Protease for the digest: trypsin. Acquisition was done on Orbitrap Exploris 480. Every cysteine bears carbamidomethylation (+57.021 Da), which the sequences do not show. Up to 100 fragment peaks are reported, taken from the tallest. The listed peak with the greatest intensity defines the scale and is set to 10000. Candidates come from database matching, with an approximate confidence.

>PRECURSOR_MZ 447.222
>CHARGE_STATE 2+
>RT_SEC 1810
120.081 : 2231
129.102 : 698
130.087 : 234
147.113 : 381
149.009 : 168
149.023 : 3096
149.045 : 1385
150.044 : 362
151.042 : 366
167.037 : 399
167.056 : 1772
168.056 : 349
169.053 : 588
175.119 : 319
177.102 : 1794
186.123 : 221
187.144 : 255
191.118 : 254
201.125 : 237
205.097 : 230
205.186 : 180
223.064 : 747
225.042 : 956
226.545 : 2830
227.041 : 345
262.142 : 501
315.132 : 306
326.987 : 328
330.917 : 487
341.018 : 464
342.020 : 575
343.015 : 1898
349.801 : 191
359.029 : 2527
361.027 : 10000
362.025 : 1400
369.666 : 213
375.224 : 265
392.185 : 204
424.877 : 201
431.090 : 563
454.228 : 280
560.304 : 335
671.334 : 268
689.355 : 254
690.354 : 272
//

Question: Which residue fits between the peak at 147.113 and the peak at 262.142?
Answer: Taking the difference yields 115.029, in agreement with aspartate (D), residue mass 115.027.

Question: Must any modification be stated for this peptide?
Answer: No.

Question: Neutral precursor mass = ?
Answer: By the relation M = (m/z − 1.00728) × 2, M is 892.429 Da.

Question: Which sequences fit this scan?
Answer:
  GFENALDK (confidence 0.99)

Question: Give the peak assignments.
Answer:
147.113: y1
262.142: y2
375.224: y3
560.304: y5
205.097: b2
129.102: y1-H2O
130.087: y1-NH3
671.334: y6-H2O
177.102: a2
120.081: imm F

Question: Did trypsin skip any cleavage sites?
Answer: No site was missed.

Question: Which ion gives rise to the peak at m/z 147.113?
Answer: Peak at m/z 147.113, assigned y1: the last residue (K), charge 1+.

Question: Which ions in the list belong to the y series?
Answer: y1, y2, y3 and y5.

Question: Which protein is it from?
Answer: Rieske domain-containing protein (DAEQUDRAFT_748743, A0A165TI04, Daedalea quercina), residues 387 to 394; number of other genes with the same peptide: 1.